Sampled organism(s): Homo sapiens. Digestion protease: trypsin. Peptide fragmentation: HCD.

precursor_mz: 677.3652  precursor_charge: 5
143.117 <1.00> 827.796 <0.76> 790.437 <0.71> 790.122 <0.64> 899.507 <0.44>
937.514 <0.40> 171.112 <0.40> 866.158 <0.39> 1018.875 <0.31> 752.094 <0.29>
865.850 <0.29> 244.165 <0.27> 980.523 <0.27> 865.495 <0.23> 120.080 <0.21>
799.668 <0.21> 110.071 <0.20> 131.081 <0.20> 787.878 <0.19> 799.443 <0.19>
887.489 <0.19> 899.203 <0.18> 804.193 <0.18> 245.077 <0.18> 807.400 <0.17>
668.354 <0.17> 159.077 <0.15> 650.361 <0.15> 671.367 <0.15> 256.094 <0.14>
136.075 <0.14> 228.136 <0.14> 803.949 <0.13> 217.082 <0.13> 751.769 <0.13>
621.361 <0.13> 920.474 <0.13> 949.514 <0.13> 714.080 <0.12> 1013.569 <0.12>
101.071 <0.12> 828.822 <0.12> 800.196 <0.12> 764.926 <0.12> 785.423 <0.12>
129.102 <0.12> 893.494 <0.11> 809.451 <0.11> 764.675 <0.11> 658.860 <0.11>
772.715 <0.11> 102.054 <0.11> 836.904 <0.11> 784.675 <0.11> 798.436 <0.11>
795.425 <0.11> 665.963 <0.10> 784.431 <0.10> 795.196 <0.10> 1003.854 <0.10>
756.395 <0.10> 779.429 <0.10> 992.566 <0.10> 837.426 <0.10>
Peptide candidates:
* GLGTDEDTIIDIITHRSNVQRQQIRQTFK: 90%
Modified residues: none
Molecular formula: C144H240N46O48
Calculated monoisotopic mass: 3381.7753 Da
Error: +4.2 ppm
Intensity explained: 35%
Bond coverage: 9 of 28
Observed mass: 3381.790 Da
Identified fragments:
immonium Q 101.071
immonium E 102.054
immonium H 110.071
immonium F 120.080
y1-18 129.102
a2 143.117
b2 171.112
b3 228.136
y17^3 714.080
y18^3 751.769
y12-17^2 764.926
y20^3 827.796
y21^3 865.495
y23^3 937.514
y24^3 980.523
y25^3 1018.875